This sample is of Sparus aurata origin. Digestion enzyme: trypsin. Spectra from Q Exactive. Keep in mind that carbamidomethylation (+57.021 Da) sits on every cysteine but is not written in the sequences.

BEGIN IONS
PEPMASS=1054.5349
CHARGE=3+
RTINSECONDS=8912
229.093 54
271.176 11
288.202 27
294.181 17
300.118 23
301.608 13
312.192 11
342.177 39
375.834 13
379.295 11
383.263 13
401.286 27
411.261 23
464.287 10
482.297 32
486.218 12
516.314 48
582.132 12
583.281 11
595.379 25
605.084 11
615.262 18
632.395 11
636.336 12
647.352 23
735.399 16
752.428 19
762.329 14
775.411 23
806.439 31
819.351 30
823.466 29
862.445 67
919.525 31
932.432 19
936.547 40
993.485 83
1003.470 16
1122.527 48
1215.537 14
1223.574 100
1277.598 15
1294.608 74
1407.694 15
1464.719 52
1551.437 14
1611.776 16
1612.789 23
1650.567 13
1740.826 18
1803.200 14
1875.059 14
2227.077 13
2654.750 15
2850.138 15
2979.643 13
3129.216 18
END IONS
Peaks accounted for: 229.093: b2 | 271.176: y2-NH3 | 288.202: y2 | 294.181: int LPT-H2O | 300.118: int PDS | 312.192: int LPT | 342.177: b3 | 401.286: y3 | 411.261: int PTLV | 482.297: int PTLVA | 486.218: int PDSSV | 516.314: y4 | 595.379: int PTLVAI | 615.262: int PDSSVE | 636.336: b6-NH3 | 647.352: y5 | 735.399: b7-NH3 | 752.428: b7 | 775.411: y6 | 806.439: b8-NH3 | 823.466: b8 | 862.445: y7 | 919.525: b9-NH3 | 936.547: b9 | 993.485: y8 | 1122.527: y9 | 1223.574: y10 | 1294.608: y11 | 1407.694: y12 | 1464.719: y13 | 1611.776: y14 | 1612.789: y14 iso1 | 1740.826: y15
Best match: NNLPTLVAIPDSSVEFGLATEMSQMDIIR
Confidence in the match: 99%
Also possible: none
Mods: none
Elemental formula: C137H225N35O46S2
Error: +1.4 ppm
Share of listed intensity explained: 76%
Bond coverage: 19 of 28
Protein: Metalloendopeptidase (LOC115586111, A0A671X9Q6)
Stretches of unproven order: P4-V7, P10-V14, I28-R29